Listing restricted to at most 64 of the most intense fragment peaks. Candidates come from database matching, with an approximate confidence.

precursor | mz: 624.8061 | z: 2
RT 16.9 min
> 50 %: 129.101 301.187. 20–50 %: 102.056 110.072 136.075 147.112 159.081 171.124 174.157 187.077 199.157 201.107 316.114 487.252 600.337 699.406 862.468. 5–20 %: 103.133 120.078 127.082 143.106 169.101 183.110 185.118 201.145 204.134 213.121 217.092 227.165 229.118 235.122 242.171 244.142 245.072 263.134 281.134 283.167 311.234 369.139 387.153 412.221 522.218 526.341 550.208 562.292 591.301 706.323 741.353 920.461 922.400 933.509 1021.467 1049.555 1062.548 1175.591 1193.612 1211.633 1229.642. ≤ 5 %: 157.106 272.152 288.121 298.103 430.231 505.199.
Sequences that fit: {"ADEAYVIGEPGK": 0.99}
Elemental formula: C55H85N13O20; Calculated monoisotopic mass: 1247.6034 Da; Precursor mass error: -4.6 ppm; Intensity explained: 47%; Bond coverage: 10 of 11; Measured neutral mass: 1247.598 Da; Stretches of unproven order: A1-D2
Interpreted peaks:
* 102.056 = Imm-E
* 129.101 = y1-H2O
* 136.075 = Imm-Y
* 147.112 = y1
* 204.134 = y2
* 288.121 = a3
* 298.103 = b3-H2O
* 301.187 = y3
* 316.114 = b3
* 369.139 = b4-H2O
* 387.153 = b4
* 412.221 = y4-H2O
* 430.231 = y4
* 487.252 = y5
* 600.337 = y6
* 699.406 = y7
* 862.468 = y8
* 933.509 = y9
* 1062.548 = y10

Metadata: Proteins were subjected to digestion with trypsin.